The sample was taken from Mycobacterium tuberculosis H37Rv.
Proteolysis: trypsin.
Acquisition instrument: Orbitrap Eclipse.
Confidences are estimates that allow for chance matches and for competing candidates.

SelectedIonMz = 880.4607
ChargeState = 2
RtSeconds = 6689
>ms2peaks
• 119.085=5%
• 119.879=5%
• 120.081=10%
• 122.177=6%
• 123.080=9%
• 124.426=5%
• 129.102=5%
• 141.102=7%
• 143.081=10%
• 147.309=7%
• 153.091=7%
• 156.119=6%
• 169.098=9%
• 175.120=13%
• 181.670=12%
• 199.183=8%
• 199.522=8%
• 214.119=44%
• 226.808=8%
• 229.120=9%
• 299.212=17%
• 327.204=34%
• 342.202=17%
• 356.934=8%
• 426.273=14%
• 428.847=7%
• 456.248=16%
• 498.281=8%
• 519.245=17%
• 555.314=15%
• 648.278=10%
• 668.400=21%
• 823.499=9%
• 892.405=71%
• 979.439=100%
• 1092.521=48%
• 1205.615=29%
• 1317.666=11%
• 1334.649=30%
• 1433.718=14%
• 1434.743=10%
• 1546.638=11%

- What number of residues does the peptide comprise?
  Number of residues: 17.

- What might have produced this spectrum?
  AAALVELLSPFEADEGK
Confidence: near certain
Competing matches: none

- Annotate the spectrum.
  120.081 imm(F)
129.102 y1-18
143.081 b2
214.119 b3
229.120 int. VE
327.204 b4
342.202 int. LVE
426.273 b5
519.245 y5
555.314 b6
648.278 y6
668.400 b7
892.405 y8
979.439 y9
1092.521 y10
1205.615 y11
1334.649 y12
1433.718 y13

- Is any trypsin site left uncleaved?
  No missed cleavages.

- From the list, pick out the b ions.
  b2, b3, b4, b5, b6 and b7.

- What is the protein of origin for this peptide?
  Acyl-coenzyme A thioesterase THEM4 (Rv0356c, O06307), residues 64 to 80.